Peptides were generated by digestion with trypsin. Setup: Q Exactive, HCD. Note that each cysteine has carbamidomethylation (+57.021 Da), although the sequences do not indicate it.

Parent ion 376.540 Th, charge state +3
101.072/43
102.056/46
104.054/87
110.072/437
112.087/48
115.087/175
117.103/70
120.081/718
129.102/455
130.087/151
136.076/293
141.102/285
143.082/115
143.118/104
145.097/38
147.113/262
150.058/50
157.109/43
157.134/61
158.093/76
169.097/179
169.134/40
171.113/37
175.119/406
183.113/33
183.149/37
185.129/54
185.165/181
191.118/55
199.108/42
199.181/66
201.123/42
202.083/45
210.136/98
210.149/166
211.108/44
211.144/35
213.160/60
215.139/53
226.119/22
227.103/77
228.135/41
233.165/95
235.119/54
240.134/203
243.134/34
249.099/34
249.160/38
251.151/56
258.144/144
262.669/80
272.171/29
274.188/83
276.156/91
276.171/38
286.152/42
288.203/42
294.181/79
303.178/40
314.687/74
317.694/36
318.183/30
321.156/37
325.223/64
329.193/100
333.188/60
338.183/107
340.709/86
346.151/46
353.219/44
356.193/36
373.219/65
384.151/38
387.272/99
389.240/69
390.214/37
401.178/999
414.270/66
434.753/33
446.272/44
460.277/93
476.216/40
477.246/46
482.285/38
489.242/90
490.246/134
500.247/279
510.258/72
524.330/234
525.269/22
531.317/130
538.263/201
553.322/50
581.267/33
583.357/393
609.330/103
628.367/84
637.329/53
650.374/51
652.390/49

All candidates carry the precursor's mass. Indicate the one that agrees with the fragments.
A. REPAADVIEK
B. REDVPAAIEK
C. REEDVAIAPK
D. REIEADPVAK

The answer is B.

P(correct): 0.99
Assigned peaks: 147.113 is y1 +K; 276.156 is y2 +E; 389.240 is y3 +I; 460.277 is y4 +A; 531.317 is y5 +A; 628.367 is y6 +P; 314.687 is y6++; 286.152 is b2 +RE; 401.178 is b3 +D; 500.247 is b4 +V; 129.102 is y1-H2O; 130.087 is y1-NH3; 258.144 is y2-H2O; 477.246 is y9-H2O++; 384.151 is b3-NH3; 240.134 is int. PAA; 353.219 is int. PAAI; 102.056 is E immonium; 112.087 is R-NH3 immonium